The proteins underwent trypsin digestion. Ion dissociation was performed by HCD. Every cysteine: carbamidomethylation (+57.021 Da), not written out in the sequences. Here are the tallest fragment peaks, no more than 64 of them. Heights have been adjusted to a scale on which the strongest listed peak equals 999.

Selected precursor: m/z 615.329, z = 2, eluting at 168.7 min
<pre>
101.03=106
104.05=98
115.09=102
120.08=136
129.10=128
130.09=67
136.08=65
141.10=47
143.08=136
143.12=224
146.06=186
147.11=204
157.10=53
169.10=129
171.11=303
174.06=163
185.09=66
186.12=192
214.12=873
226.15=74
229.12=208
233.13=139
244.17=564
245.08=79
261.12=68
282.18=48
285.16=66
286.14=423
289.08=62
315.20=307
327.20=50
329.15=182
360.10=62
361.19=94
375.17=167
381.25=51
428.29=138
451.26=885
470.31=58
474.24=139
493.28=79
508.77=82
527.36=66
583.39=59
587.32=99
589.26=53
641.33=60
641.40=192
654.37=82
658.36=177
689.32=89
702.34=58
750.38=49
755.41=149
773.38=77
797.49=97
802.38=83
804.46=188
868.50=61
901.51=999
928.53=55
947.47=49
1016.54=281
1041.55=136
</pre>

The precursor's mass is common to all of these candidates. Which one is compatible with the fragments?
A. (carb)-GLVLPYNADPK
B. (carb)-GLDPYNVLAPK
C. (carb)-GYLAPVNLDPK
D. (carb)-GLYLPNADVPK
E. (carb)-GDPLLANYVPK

Option: B; peptide: (carb)-GLDPYNVLAPK. Matched ions (b and y): 6 for A, 16 for B, 3 for C, 7 for D and 4 for E.

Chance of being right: 0.99
Interpreted peaks: 147.11 is y1, 244.17 is y2, 315.20 is y3, 428.29 is y4, 527.36 is y5, 641.40 is y6, 804.46 is y7, 901.51 is y8, 451.26 is y8^2, 1016.54 is y9, 508.77 is y9^2, 101.03 is b1, 214.12 is b2, 329.15 is b3, 589.26 is b5, 802.38 is b7, 129.10 is y1-18, 130.09 is y1-17, 226.15 is y2-18, 186.12 is a2, 141.10 is internal AP-28, 169.10 is internal AP, 229.12 is internal LD, 233.13 is internal PY-28, 261.12 is internal PY, 282.18 is internal LAP, 327.20 is internal NVL, 375.17 is internal PYN, 381.25 is internal VLAP, 474.24 is internal PYNV, 587.32 is internal PYNVL, 658.36 is internal PYNVLA, 136.08 is Y immonium